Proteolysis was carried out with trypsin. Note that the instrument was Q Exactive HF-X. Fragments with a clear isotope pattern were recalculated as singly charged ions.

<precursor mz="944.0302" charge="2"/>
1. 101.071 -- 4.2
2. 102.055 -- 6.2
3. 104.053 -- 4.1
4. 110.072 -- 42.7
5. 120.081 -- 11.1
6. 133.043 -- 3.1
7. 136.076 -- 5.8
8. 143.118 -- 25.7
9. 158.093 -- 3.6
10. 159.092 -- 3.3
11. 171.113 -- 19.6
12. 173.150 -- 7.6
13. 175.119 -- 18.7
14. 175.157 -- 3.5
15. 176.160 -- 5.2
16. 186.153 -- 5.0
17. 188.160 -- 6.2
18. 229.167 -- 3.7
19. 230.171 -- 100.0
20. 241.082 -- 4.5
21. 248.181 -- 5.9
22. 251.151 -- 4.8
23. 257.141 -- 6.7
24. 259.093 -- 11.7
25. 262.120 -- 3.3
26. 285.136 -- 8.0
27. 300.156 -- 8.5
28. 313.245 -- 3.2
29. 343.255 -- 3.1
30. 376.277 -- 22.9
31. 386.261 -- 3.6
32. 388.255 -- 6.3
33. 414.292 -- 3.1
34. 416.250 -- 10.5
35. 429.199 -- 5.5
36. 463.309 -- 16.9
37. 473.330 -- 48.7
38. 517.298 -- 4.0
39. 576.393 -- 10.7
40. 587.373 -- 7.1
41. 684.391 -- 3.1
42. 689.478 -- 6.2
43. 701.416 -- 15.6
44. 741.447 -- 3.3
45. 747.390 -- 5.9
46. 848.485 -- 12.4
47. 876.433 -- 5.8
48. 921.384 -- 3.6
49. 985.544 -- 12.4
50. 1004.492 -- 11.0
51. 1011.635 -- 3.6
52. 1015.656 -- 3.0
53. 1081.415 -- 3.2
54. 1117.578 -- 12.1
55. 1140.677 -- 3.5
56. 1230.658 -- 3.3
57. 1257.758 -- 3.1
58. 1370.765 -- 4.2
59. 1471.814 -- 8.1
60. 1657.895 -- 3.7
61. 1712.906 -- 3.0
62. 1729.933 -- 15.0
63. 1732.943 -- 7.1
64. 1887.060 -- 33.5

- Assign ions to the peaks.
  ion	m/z
y1	175.119
y9	1011.635
y10	1140.677
y12	1370.765
y13	1471.814
b1	416.250
b2	517.298
b4	747.390
b5	876.433
b6	1004.492
b7	1117.578
b8	1230.658
y1-17	158.093
a1	388.255
parent	1887.060
imm(Q)	101.071
imm(E)	102.055
imm(W)	159.092
intact tag	230.171

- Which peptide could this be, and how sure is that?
  (tmt)-WTTEEQLLAVQAIR [very high, 99%]

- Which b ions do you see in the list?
  b1, b2, b4, b5, b6, b7 and b8.

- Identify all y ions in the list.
  y1, y9, y10, y12 and y13.